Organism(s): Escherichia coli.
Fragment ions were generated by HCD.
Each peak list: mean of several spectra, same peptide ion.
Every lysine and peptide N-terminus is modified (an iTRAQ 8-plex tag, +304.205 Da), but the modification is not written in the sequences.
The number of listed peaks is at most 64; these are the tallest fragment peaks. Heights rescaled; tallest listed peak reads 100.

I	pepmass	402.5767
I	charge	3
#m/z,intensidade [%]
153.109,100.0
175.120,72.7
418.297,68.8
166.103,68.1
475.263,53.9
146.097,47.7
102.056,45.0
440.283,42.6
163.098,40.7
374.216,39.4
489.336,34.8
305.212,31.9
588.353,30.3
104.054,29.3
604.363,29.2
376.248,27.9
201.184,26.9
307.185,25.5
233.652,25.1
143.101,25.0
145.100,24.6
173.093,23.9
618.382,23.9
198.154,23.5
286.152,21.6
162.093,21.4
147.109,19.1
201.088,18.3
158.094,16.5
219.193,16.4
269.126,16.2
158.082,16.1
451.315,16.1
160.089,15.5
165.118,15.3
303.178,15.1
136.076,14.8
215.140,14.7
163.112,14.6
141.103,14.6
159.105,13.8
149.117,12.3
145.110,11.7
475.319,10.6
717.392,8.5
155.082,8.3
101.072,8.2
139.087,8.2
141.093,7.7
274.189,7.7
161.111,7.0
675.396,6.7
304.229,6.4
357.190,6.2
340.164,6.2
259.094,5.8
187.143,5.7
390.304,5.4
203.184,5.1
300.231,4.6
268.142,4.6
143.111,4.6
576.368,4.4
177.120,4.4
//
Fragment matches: 175.12 (y1+ +R) | 303.18 (y2+ +Q) | 374.22 (y3+ +A) | 475.26 (y4+ +T) | 588.35 (y5+ +L) | 717.39 (y6+ +E) | 418.30 (b1+ +I) | 489.34 (b2+ +A) | 618.38 (b3+ +E) | 158.09 (y1-NH3+) | 286.15 (y2-NH3+) | 357.19 (y3-NH3+) | 390.30 (a1+) | 101.07 (Imm-Q) | 102.06 (Imm-E) | 305.21 (tag ion)
First choice: IAELTAQR (99%)
Intensity explained: 34% | Protein match: Peptidase T (pepT, P29745) | Residues: 400-407 | Protein's organism: Escherichia coli | Stretches of unproven order: none